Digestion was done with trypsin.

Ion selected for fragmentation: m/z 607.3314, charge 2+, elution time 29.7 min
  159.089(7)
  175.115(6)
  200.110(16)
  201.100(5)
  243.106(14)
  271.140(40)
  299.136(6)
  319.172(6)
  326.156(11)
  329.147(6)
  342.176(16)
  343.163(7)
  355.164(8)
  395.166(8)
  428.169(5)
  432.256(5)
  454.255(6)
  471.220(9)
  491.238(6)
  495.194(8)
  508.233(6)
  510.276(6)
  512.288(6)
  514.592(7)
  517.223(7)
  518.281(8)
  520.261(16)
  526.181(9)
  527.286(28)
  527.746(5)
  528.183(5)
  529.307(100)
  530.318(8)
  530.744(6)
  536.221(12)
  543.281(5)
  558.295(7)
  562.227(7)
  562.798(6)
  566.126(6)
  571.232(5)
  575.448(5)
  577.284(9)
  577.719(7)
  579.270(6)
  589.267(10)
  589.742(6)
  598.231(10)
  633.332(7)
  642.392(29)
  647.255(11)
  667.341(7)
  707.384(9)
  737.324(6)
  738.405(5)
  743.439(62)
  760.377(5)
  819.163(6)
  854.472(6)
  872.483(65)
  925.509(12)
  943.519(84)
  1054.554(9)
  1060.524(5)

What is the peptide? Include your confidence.
AAQAETLPLSGR
Reliability: 99%
Alternative assignments: n/a

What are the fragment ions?
271.140: b3
319.172: y3
329.147: internal QAE
342.176: b4
432.256: y4
471.220: b5
527.286: y10-H2O++
529.307: y5
642.392: y6
667.341: b7-H2O
743.439: y7
854.472: y8-H2O
872.483: y8
925.509: y9-H2O
943.519: y9
1054.554: y10-NH3

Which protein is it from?
Uncharacterized protein (TGME49_230940, S8F2W9), residues 161 to 172.

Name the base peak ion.
The signal at m/z 529.307 is annotated y5: the last 5 residues (PLSGR), charge 1+.

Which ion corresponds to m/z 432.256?
The peak at m/z 432.256 is the ion y4, which here means the last 4 residues (LSGR), charge 1+.

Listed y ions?
y3, y4, y5, y6, y7, y8 and y9.